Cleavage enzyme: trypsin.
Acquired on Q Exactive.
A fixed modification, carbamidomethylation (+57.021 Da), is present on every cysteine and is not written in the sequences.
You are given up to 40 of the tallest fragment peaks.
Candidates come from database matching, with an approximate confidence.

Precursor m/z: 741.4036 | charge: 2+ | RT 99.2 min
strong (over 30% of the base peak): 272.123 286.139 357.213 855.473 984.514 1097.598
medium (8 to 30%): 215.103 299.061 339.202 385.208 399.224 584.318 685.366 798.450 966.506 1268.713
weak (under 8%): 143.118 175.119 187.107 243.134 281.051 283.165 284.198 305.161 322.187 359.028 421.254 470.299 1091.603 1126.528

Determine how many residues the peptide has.
13 residues long.

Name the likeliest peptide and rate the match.
VDGLLEGLTYVFR (firm, 99%)

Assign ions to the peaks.
* 855.473 = y7
* 984.514 = y8
* 1097.598 = y9
* 272.123 = b3
* 286.139 = int DGL
* 357.213 = a4
* 685.366 = y5
* 215.103 = b2
* 798.450 = y6
* 584.318 = y4
* 399.224 = int DGLL
* 385.208 = b4
* 966.506 = y8-H2O
* 175.119 = y1
* 187.107 = a2
* 421.254 = y3
* 243.134 = int LE
* 322.187 = y2
* 305.161 = y2-NH3
* 284.198 = int GLL

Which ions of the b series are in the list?
b2, b3 and b4.

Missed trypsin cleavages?
Missed sites: 0.